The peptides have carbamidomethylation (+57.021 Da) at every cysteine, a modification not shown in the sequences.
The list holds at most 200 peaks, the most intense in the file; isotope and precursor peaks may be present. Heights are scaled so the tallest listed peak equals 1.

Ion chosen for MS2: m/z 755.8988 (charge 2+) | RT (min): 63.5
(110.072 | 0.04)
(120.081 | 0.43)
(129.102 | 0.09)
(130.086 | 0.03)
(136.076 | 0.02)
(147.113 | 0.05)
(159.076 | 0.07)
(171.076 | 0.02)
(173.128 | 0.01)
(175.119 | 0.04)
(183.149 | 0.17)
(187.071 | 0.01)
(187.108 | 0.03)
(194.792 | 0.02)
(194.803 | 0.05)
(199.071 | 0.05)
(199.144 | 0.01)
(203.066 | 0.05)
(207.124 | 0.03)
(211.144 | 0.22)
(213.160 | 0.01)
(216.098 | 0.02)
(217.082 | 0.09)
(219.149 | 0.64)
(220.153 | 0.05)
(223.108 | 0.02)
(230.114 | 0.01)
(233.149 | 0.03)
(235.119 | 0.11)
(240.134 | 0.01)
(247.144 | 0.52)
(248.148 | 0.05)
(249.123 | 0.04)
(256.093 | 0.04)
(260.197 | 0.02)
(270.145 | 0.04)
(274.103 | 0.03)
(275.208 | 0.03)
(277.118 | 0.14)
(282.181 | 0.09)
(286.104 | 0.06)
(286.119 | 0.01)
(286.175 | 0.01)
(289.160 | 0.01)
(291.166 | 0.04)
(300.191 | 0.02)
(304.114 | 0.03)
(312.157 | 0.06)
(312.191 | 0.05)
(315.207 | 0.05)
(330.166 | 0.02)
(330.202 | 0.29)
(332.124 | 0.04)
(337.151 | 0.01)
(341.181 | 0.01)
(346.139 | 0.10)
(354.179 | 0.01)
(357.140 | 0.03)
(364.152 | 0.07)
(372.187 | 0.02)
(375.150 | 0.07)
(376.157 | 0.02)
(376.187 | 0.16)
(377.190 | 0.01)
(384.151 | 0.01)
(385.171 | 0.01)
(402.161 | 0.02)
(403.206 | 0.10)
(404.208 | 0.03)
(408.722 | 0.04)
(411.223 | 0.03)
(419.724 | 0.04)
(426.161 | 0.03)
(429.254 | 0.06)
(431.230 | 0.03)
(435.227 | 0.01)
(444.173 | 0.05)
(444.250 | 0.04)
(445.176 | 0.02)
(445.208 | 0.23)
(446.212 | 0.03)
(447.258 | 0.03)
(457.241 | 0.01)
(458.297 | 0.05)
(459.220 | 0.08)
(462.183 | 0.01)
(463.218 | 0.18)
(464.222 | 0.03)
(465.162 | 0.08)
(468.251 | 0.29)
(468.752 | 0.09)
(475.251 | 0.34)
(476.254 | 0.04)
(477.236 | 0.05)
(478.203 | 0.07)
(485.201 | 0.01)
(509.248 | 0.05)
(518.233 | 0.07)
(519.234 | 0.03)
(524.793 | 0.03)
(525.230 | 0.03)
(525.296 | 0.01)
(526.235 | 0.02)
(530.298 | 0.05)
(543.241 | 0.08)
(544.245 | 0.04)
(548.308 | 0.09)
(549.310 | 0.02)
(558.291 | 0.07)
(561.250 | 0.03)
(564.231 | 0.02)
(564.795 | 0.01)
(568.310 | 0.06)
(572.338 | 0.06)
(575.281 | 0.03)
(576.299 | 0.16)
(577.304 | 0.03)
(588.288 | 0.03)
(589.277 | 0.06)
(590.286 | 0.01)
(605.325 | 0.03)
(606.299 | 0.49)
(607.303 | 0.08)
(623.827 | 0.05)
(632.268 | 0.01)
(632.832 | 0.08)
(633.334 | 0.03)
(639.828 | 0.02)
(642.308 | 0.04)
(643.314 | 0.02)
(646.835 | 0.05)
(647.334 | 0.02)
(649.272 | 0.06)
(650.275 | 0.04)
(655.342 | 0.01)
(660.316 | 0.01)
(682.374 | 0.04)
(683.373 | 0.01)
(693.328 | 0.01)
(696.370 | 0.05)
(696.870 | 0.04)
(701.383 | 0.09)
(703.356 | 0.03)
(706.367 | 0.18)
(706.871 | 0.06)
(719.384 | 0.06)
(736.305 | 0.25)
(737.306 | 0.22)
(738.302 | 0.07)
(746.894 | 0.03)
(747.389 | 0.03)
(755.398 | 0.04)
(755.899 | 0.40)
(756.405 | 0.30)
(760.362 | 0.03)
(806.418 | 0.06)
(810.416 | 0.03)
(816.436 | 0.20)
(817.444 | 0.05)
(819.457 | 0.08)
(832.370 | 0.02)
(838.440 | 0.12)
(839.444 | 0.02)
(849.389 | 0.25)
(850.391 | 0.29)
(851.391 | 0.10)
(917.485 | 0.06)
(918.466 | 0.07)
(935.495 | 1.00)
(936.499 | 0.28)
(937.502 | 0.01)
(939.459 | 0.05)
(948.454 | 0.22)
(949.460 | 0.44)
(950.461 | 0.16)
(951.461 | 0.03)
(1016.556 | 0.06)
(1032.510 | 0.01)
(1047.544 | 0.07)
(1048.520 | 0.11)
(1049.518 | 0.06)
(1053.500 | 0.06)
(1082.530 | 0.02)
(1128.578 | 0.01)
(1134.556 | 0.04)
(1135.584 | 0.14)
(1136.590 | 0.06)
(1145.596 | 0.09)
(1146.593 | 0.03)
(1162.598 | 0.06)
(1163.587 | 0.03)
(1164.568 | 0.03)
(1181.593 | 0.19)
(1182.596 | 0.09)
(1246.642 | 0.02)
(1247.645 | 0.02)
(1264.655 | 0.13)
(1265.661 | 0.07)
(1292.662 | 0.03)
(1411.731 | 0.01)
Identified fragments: 110.072 H immonium, 120.081 F immonium, 183.149 int LP-CO, 199.071 int Q[+0.9840]S-H2O, 207.124 int PH-CO, 211.144 int LP, 217.082 int Q[+0.9840]S, 219.149 a2, 220.153 a2 iso1, 233.149 y2, 235.119 int PH, 247.144 b2, 248.148 b2 iso1, 249.123 int FQ[+0.9840]-CO, 277.118 int FQ[+0.9840], 312.157 int Q[+0.9840]SL-H2O, 312.191 y3-H2O, 330.166 int Q[+0.9840]SL, 330.202 y3, 346.139 int FQ[+0.9840]S-H2O, 354.179 int ENK-H2O, 364.152 int FQ[+0.9840]S, 372.187 int ENK, 376.187 b3, 377.190 b3 iso1, 419.724 y7++, 435.227 a4, 445.208 b4-H2O, 446.212 b4-H2O iso1, 458.297 y4, 463.218 b4, 464.222 b4 iso1, 468.251 y8++, 468.752 y8++ iso1, 477.236 int FQ[+0.9840]SL, 478.203 int PHEN, 509.248 int HENK, 524.793 y9++, 525.296 y9++ iso1, 548.308 a5, 549.310 a5 iso1, 558.291 b5-H2O, 568.310 y10++, 572.338 y5, 576.299 b5, 577.304 b5 iso1, 606.299 int PHENK, 607.303 int PHENK iso1, 623.827 y11-H2O++, 632.832 y11++, 633.334 y11++ iso1, 639.828 b11++, 655.342 b6-H2O, 696.370 b12++, 696.870 b12++ iso1, 701.383 y6, 703.356 int PHENKP, 706.367 y12++, 706.871 y12++ iso1, 746.894 precursor-H2O++, 747.389 precursor-H2O++ iso1, 755.899 precursor++, 756.405 precursor++ iso1, 810.416 b7, 838.440 y7, 839.444 y7 iso1, 917.485 y8-H2O, 918.466 y8-NH3, 935.495 y8, 936.499 y8 iso1, 937.502 y8 iso2, 939.459 b8, 1053.500 b9, 1163.587 b10-H2O, 1164.568 b10-NH3, 1181.593 b10, 1182.596 b10 iso1, 1246.642 y11-H2O, 1247.645 y11-H2O iso1, 1264.655 y11, 1265.661 y11 iso1, 1411.731 y12
Best match: VFQ[+0.9840]SLPHENKPLT
P(correct): 99%
Alternative assignments: none close
Calculated monoisotopic mass: 1509.7827 Da
Precursor error: +0.2 ppm
Explained intensity: 59%
Bond coverage: 12 of 12
From protein: Cystatin-B (CSTB, P04080)
Location: 69-81
Organism: Homo sapiens
Residues the ladder does not order: none

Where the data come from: Species sampled: Homo sapiens. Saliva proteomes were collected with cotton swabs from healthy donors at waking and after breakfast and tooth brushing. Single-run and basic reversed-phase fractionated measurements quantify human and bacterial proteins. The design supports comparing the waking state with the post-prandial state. Sample conditions: material: saliva; clinical group: healthy; fraction: 8. Fragmentation method: HCD.